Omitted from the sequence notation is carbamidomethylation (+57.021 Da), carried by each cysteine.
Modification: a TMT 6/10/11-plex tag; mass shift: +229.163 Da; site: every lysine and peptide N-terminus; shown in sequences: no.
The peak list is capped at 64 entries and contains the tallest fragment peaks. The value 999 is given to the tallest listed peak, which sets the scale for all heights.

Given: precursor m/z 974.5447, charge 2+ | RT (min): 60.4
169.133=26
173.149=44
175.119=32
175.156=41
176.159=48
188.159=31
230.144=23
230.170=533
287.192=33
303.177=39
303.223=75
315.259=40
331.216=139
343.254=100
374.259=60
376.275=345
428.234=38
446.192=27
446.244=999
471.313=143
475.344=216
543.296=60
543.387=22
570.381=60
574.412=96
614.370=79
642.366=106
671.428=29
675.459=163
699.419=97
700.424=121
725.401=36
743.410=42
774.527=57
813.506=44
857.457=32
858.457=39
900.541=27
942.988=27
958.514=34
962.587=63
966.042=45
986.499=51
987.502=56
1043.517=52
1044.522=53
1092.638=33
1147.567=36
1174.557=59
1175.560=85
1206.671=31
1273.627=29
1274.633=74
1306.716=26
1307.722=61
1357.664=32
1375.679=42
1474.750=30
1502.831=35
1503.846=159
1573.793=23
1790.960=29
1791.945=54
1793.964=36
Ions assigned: b2 (446.244); cleaved tag (230.170); y1 (376.275); y2 (475.344); y4 (675.459); b1 (331.216); b4 (642.366); y3 (574.412); b9+i (1175.560); a4 (614.370); a1 (303.223); y7 (962.587); b3 (543.296); b9 (1174.557); y5 (774.527); b7+i (987.502); b8+i (1044.522); b8 (1043.517); b7 (986.499); b5 (743.410); b2-H2O (428.234); b5-H2O (725.401); y12 (1502.831); b6 (857.457); b10 (1273.627); y10 (1306.716)
ID: TDPVTNEGMVTVVK, firm
Calculated mass: 1947.0753 Da; Precursor mass error: -0.2 ppm; Share of listed intensity explained: 65%; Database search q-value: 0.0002

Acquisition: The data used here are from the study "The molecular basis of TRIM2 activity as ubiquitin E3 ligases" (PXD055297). The study's record names Homo sapiens and Mus musculus. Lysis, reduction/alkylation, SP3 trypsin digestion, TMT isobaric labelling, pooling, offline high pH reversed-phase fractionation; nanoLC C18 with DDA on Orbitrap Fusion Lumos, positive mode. The digestion used trypsin. How were the ions fragmented? By HCD.